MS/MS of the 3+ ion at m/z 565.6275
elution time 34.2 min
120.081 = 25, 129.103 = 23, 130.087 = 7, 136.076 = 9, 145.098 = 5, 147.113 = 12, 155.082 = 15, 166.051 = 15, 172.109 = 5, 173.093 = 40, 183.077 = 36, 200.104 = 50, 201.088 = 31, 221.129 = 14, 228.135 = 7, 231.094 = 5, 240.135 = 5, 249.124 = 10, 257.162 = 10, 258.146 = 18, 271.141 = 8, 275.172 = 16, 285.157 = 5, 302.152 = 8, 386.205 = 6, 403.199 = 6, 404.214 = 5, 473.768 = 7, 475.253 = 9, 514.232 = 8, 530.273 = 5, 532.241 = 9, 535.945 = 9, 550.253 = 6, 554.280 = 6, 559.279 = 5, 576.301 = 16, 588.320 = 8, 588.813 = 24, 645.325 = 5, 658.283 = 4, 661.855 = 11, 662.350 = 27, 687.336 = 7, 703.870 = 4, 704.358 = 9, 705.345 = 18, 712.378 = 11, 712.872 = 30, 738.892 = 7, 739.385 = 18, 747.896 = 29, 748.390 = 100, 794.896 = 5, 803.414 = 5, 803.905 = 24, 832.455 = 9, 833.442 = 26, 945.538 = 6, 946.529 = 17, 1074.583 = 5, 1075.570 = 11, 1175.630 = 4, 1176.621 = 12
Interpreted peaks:
y13^2+ 748.390
b2 200.104
int. AT 173.093
b2-NH3 183.077
int. AE 201.088
y12^2+ 712.872
y11^2+ 662.350
y7 833.442
immonium F 120.081
y10^2+ 588.813
y14-NH3^2+ 803.905
y1-H2O 129.103
y6 705.345
y13-H2O^2+ 739.385
y2-NH3 258.146
y8 946.529
y5 576.301
y2 275.172
int. AT-H2O 155.082
int. TF-CO 221.129
y1 147.113
y10 1176.621
y9 1075.570
y2-H2O 257.162
int. TF 249.124
y12-NH3^2+ 704.358
y4 475.253
b3 271.141
y6-H2O 687.336
y8^2+ 473.768
y1-NH3 130.087
y3-H2O 386.205
a2 172.109
y3 404.214
y14-H2O^2+ 803.414
int. AT-CO 145.098
y5-NH3 559.279
y12-H2O^2+ 703.870
Peptide call: AQATFTEIKQ(+0.98)TAEQK (99%)
Precursor mass error: +4.9 ppm; Share of listed intensity explained: 77%; Bond coverage: 13 of 14; Taxon: Homo sapiens; Neutral mass: 1693.861 Da; Stretches of unproven order: A1-Q2

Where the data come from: The sample material stems from Homo sapiens. Protein digestion was performed with trypsin. How were the ions fragmented? By HCD.